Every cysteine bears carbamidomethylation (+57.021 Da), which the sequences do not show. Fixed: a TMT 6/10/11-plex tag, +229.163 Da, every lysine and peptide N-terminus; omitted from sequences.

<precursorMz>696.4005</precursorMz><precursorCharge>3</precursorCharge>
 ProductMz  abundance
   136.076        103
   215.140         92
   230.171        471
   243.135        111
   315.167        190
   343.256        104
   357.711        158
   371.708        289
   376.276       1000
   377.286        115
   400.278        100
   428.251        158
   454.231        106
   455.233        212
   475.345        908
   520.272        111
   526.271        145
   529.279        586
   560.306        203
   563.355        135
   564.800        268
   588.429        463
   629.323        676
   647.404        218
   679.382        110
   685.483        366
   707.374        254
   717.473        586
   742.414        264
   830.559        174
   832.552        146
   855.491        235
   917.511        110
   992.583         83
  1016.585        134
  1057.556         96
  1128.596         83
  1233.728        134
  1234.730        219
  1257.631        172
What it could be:
  FHDIISDAEIEIVK - near certain, 99%
Monoisotopic mass: 2086.1716 Da; Share of listed intensity explained: 69%; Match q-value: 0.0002; Source protein: Prolyl 4-hydroxylase subunit alpha-1 (P4ha1, P54001); Position in protein: 340-353; Precursor neutral mass: 2086.180 Da; Order taken from the database: F1-D3, S6-D7
Fragment assignments:
m/z 215.14: EI-28 internal
m/z 230.17: whole tag
m/z 243.14: EI internal
m/z 315.17: b3^2
m/z 371.71: b4^2
m/z 376.28: y1
m/z 428.25: b5^2
m/z 475.35: y2
m/z 520.27: b7-18^2
m/z 529.28: b7^2
m/z 564.80: b8^2
m/z 588.43: y3
m/z 629.32: b3
m/z 717.47: y4
m/z 742.41: b4
m/z 830.56: y5
m/z 855.49: b5
m/z 1057.56: b7
m/z 1128.60: b8
m/z 1257.63: b9
Probably co-isolated: GLCFPLVK (2+), giving b2 400.28, b3 560.31, y4 685.48, b4 707.37, y5 832.55, b6 917.51, y6 992.58, b7 1016.59

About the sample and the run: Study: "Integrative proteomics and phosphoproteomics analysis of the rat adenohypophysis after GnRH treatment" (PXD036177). The sample comes from Rattus norvegicus. Sample conditions: material: adenohypophysis; multiplexed conditions: negative control and GnRH (gonadorelin) treated. enzyme=trypsin. Fragmentation: HCD; instrument: Q Exactive HF.